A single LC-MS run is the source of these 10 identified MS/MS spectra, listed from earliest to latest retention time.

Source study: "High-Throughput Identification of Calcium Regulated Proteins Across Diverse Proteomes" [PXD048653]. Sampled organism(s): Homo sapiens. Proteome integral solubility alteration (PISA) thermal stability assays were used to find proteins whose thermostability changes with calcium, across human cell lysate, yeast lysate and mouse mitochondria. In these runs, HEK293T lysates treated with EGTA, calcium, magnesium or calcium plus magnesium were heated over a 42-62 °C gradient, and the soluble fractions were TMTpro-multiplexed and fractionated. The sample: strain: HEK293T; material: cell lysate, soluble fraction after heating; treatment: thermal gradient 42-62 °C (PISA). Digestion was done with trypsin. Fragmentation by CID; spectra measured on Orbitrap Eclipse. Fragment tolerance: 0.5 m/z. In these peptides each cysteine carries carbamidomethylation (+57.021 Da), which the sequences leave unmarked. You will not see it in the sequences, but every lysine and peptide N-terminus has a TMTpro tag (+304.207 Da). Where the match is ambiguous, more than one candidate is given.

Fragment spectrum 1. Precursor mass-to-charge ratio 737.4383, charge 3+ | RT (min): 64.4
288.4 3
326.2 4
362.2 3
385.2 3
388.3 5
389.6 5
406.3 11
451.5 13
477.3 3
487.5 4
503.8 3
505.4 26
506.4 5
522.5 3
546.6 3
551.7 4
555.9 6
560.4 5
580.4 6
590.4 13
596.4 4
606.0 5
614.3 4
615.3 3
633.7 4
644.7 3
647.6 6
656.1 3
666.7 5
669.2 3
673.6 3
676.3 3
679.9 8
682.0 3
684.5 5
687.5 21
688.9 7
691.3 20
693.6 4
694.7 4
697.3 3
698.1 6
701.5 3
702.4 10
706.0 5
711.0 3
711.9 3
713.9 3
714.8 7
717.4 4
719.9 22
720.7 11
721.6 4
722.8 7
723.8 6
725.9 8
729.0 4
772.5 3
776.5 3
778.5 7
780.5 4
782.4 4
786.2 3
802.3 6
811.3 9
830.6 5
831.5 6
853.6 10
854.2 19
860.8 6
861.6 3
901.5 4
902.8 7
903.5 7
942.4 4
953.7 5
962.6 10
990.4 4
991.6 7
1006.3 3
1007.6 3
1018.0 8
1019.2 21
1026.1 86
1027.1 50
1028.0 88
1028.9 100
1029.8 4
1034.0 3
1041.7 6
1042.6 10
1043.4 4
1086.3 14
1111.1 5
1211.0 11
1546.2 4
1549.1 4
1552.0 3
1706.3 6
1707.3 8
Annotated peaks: 288.4 = y2, 406.3 = b1, 451.5 = b6²⁺, 505.4 = b2, 506.4 = b2 isotope, 590.4 = y5, 606.0 = y8²⁺, 691.3 = y10²⁺, 701.5 = b4, 811.3 = b10²⁺, 830.6 = b5, 853.6 = y13²⁺, 901.5 = b6, 1211.0 = y8
Possible sequences:
1. TVPVEAVTSKTSNIR [probable, 90%]
Monoisotopic mass: 2209.2927 Da | Protein match: Src substrate cortactin (CTTN, Q14247) | Organism: Homo sapiens

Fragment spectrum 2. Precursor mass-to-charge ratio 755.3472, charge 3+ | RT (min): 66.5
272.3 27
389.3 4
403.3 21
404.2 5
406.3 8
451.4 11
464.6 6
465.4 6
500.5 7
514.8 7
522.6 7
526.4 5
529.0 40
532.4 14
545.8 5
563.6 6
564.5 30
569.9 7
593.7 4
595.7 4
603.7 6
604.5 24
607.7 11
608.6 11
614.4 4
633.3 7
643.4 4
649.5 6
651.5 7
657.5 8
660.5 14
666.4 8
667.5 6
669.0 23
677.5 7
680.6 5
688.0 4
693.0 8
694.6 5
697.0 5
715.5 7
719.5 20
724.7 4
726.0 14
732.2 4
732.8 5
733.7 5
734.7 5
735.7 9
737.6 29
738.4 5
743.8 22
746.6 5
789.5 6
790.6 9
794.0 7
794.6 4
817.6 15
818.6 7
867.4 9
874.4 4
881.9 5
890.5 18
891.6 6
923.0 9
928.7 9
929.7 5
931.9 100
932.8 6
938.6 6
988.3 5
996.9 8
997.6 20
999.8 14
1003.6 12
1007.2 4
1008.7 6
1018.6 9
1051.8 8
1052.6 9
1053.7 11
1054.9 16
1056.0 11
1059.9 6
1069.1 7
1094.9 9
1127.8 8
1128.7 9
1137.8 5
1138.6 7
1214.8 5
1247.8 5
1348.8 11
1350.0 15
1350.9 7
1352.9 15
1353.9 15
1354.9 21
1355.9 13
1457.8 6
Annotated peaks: 272.3 = y2, 403.3 = y3, 404.2 = y3 isotope, 406.3 = b1, 529.0 = b7²⁺, 532.4 = y4, 564.5 = b8²⁺, 633.3 = y11²⁺, 643.4 = y5-NH3, 660.5 = y5, 669.0 = y12²⁺, 688.0 = b10²⁺, 789.5 = y6, 794.0 = b12-H2O²⁺, 890.5 = y7, 891.6 = y7 isotope, 928.7 = b5, 929.7 = b5 isotope, 996.9 = b15²⁺, 1127.8 = b8, 1214.8 = b9
Possible sequences:
1. TPYFDAGASCTEQEMPR [confident, 99%]
Monoisotopic mass: 2263.0210 Da | Protein match: Nectin-2 (NECTIN2, Q92692) | Organism: Homo sapiens

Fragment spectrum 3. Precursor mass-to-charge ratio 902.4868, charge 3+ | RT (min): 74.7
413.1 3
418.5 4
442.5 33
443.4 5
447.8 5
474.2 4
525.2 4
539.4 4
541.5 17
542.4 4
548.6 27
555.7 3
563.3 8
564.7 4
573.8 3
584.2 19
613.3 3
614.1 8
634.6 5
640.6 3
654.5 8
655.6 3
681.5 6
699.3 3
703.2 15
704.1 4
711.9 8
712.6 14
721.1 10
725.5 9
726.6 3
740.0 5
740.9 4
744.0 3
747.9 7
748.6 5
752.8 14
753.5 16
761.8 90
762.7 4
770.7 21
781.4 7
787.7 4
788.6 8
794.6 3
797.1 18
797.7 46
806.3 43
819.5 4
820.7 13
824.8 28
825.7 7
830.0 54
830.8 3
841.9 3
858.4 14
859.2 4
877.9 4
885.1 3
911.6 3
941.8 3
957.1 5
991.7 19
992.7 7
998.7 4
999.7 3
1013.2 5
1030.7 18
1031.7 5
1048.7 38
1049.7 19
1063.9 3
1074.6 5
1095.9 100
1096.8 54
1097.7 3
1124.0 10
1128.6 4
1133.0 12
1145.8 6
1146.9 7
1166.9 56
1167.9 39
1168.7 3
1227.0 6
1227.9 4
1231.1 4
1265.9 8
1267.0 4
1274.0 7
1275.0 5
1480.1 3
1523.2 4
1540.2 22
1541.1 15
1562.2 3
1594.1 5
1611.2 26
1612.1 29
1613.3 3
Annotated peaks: 418.5 = b1, 442.5 = y4, 443.4 = y4 isotope, 541.5 = y5, 542.4 = y5 isotope, 548.6 = y11²⁺, 584.2 = y12²⁺, 634.6 = b3, 640.6 = y6, 721.1 = b12²⁺, 761.8 = b13-H2O²⁺, 770.7 = b13²⁺, 797.1 = b14-H2O²⁺, 806.3 = b14²⁺, 820.7 = b5, 824.8 = y8, 825.7 = y8 isotope, 830.0 = y17²⁺, 858.4 = y18²⁺, 941.8 = b17²⁺, 991.7 = b7, 992.7 = b7 isotope, 1030.7 = b8-H2O, 1048.7 = b8, 1049.7 = b8 isotope, 1095.9 = y11, 1096.8 = y11 isotope, 1124.0 = b21-H2O²⁺, 1133.0 = b21²⁺, 1145.8 = b9, 1166.9 = y12, 1167.9 = y12 isotope, 1265.9 = y13, 1267.0 = y13 isotope, 1540.2 = b13, 1541.1 = b13 isotope, 1611.2 = b14, 1612.1 = b14 isotope
Possible sequences:
1. LSEGEGNGPPPTVAPSSPSVVPVAR [confident, 99%]
Monoisotopic mass: 2704.4356 Da | Protein match: TBC1 domain family member 2B (TBC1D2B, Q9UPU7) | Organism: Homo sapiens

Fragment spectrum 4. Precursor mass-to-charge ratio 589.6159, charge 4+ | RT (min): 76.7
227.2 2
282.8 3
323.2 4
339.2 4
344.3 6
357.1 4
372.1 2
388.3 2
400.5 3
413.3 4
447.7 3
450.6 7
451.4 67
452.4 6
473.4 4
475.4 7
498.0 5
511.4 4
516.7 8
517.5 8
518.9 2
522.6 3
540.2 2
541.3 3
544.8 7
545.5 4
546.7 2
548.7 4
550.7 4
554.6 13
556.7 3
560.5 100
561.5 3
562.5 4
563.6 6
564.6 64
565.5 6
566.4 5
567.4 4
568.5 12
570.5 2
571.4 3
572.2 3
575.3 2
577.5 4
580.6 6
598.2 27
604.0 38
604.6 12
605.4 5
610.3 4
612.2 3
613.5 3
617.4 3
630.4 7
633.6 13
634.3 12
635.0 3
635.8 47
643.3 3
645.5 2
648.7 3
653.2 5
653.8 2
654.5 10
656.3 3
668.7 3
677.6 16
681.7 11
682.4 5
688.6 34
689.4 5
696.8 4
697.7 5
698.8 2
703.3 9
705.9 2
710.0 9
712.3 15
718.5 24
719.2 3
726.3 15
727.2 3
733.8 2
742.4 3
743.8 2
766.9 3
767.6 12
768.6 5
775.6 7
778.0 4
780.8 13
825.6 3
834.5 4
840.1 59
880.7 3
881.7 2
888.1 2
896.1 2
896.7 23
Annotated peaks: 451.4 = y1, 452.4 = y1 isotope, 554.6 = b4²⁺, 564.6 = y2, 565.5 = y2 isotope, 604.0 = b5²⁺, 654.5 = b6²⁺, 677.6 = y3, 681.7 = y9²⁺, 718.5 = b7²⁺, 840.1 = b9²⁺, 896.7 = b10²⁺
Possible sequences:
1. KQELVTQNELLK [confident, 99%]
Monoisotopic mass: 2354.4355 Da | Protein match: TNFAIP3-interacting protein 1 (TNIP1, Q15025) | Organism: Homo sapiens

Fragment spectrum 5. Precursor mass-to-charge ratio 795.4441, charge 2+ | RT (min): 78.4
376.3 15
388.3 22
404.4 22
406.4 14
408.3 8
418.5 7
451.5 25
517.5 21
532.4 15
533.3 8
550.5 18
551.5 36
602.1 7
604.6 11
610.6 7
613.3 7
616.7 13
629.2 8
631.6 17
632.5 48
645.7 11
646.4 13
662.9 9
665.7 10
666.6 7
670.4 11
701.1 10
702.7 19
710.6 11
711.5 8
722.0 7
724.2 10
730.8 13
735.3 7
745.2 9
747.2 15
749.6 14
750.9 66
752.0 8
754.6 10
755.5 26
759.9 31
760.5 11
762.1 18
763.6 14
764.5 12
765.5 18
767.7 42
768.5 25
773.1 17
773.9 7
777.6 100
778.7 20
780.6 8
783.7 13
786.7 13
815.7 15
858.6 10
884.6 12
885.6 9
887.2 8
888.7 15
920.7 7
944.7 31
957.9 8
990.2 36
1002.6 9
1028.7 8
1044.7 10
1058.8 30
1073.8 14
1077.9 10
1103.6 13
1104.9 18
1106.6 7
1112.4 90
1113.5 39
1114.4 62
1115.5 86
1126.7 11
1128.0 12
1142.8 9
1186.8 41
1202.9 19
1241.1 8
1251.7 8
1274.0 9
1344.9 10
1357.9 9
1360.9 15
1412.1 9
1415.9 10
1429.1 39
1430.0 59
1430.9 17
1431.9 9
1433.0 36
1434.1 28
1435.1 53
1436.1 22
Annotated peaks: 376.3 = a1, 388.3 = y4, 404.4 = b1, 517.5 = y5, 532.4 = b2, 646.4 = y6, 702.7 = b4, 786.7 = precursor-H2O²⁺, 815.7 = b5, 888.7 = y8, 944.7 = b6, 1058.8 = y10, 1073.8 = b7, 1186.8 = y11, 1344.9 = b10, 1415.9 = b11
Possible sequences:
1. VQGLLEEEAAAR [probable, 90%]
Monoisotopic mass: 1588.8745 Da | Protein match: Sterile alpha motif domain-containing protein 1 (SAMD1, Q6SPF0) | Organism: Homo sapiens

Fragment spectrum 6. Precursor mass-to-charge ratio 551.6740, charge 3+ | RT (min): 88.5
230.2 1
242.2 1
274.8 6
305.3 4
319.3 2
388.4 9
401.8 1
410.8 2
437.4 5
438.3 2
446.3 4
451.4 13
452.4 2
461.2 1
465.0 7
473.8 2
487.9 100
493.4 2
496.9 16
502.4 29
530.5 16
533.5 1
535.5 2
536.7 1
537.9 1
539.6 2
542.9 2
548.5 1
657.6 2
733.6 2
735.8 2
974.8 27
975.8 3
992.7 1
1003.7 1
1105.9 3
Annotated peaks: 274.8 = y2²⁺, 437.4 = b6-H2O²⁺, 446.3 = b6²⁺, 451.4 = y1, 452.4 = y1 isotope, 487.9 = b7-H2O²⁺, 496.9 = b7²⁺, 530.5 = y2-H2O, 733.6 = b4, 974.8 = b7-H2O, 975.8 = b7-H2O isotope, 992.7 = b7, 1105.9 = b8
Possible sequences:
1. SIDISATIPK [probable, 90%]
Monoisotopic mass: 1652.0006 Da | Protein match: Condensin complex subunit 2 (NCAPH, Q15003) | Organism: Homo sapiens

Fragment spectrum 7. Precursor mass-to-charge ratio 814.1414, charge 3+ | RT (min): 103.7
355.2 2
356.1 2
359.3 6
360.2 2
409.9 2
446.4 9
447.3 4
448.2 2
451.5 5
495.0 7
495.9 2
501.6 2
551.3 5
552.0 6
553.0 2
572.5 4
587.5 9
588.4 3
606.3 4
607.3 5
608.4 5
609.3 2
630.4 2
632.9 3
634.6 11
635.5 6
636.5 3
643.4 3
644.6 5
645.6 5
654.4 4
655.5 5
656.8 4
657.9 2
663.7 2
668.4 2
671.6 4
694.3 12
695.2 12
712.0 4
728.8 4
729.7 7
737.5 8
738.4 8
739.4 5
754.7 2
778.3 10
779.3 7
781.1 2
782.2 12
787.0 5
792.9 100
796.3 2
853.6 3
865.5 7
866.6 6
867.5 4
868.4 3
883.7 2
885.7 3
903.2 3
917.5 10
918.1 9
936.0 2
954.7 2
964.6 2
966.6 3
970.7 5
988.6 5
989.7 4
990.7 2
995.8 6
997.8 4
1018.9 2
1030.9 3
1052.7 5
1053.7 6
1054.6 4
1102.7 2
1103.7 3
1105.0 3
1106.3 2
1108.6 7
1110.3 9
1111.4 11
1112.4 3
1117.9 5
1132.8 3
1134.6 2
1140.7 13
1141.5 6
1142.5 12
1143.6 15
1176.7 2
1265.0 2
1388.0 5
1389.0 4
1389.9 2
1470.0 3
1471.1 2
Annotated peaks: 451.5 = y1, 572.5 = b3, 671.6 = b4, 712.0 = y7²⁺, 883.7 = y2, 885.7 = y10²⁺, 970.7 = y12²⁺
Possible sequences:
1. PVAVM[Oxidation]AESAFSFKK [probable, 90%]
Monoisotopic mass: 2439.4017 Da | Protein match: COP9 signalosome complex subunit 8 (COPS8, Q99627) | Organism: Homo sapiens

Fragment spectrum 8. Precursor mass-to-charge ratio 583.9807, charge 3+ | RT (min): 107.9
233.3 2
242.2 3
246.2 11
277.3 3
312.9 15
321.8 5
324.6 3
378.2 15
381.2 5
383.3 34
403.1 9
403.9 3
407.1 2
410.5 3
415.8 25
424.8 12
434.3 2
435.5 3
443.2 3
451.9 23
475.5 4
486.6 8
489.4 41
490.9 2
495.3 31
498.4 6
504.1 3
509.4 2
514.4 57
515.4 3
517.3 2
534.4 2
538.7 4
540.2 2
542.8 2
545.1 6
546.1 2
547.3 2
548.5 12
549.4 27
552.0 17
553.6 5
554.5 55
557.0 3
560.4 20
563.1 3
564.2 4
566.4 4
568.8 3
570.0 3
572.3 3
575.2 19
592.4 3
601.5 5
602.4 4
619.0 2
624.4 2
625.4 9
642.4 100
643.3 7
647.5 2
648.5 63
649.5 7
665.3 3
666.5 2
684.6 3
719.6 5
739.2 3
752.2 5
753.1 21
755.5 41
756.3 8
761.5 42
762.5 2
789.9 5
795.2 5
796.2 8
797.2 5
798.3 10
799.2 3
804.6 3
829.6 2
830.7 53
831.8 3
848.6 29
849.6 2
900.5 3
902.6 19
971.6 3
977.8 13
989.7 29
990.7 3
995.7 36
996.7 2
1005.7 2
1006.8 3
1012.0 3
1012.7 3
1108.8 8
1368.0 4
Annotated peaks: 246.2 = y2, 321.8 = y5²⁺, 378.2 = y6²⁺, 383.3 = y3, 434.3 = b1, 451.9 = y7²⁺, 486.6 = y8-H2O²⁺, 489.4 = b6-H2O²⁺, 495.3 = y8²⁺, 498.4 = b6²⁺, 514.4 = y4, 515.4 = y4 isotope, 549.4 = b2, 552.0 = y9²⁺, 554.5 = b11³⁺ or b7²⁺, 601.5 = y10²⁺, 619.0 = b8²⁺, 624.4 = y5-H2O, 625.4 = y5-NH3, 642.4 = y5, 643.3 = y5 isotope, 648.5 = b3, 649.5 = b3 isotope, 684.6 = b9²⁺, 753.1 = b10²⁺, 755.5 = y6, 761.5 = b4, 762.5 = b4 isotope, 830.7 = b5-H2O or b11²⁺, 848.6 = b5, 849.6 = b5 isotope, 902.6 = y7, 971.6 = y8-H2O, 977.8 = b6-H2O, 989.7 = y8, 990.7 = y8 isotope, 995.7 = b6, 996.7 = b6 isotope, 1108.8 = b7, 1368.0 = b9
Possible sequences:
1. EDVLSFIQMHRA [confident, 99%]
Monoisotopic mass: 1748.9204 Da | Protein match: Cap-specific mRNA (nucleoside-2'-O-)-methyltransferase 1 (CMTR1, Q8N1G2) | Organism: Homo sapiens

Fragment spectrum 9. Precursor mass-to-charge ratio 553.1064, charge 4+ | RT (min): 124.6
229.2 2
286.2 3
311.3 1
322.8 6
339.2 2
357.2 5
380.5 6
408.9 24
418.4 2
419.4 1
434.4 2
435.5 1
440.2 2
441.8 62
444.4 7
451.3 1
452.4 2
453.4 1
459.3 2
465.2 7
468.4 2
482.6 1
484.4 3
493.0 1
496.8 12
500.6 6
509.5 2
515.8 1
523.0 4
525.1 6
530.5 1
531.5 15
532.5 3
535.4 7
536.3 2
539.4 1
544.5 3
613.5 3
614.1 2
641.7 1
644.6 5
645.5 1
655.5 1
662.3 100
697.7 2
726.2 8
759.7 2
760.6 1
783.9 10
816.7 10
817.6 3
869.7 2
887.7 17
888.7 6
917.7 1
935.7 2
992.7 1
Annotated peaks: 418.4 = b1, 441.8 = y9³⁺, 500.6 = y6²⁺, 531.5 = b2, 532.5 = b2 isotope, 613.5 = y8²⁺, 644.6 = b3, 645.5 = b3 isotope, 662.3 = y9²⁺, 697.7 = y10²⁺, 726.2 = y11²⁺, 783.9 = y12²⁺, 816.7 = b5, 817.6 = b5 isotope, 887.7 = b6, 888.7 = b6 isotope
Possible sequences:
1. LLLDGAPLIAIHKAR [confident, 99%]
Monoisotopic mass: 2208.3967 Da | Protein match: Haloacid dehalogenase-like hydrolase domain-containing protein 2 (HDHD2, Q9H0R4) | Organism: Homo sapiens

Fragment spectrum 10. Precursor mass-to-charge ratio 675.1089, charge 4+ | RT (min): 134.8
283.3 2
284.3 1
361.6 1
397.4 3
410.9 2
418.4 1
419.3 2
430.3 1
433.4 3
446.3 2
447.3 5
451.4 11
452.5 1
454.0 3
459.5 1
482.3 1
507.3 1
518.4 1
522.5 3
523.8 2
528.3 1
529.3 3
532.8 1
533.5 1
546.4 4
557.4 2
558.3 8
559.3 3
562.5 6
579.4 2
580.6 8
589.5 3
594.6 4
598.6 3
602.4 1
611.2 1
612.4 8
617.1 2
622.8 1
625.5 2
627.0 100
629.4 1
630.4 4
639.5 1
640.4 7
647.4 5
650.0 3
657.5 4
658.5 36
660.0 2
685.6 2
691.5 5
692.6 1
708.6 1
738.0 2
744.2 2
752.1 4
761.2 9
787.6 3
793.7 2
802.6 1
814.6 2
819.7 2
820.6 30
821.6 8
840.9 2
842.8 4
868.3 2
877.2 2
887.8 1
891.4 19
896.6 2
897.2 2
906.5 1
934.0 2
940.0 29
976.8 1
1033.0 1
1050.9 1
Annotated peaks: 433.4 = b2, 446.3 = y3, 562.5 = b3, 580.6 = y10-H2O²⁺, 627.0 = y17³⁺, 691.5 = b4, 692.6 = b4 isotope, 761.2 = b12²⁺, 820.6 = b5, 821.6 = b5 isotope, 842.8 = y15²⁺, 891.4 = y16²⁺, 940.0 = y17²⁺
Possible sequences:
1. GAEEEPPPPLQAVLVADSFDRR [probable, 90%]
Monoisotopic mass: 2696.4094 Da | Protein match: Translation initiation factor eIF2B subunit epsilon (EIF2B5, Q13144) | Organism: Homo sapiens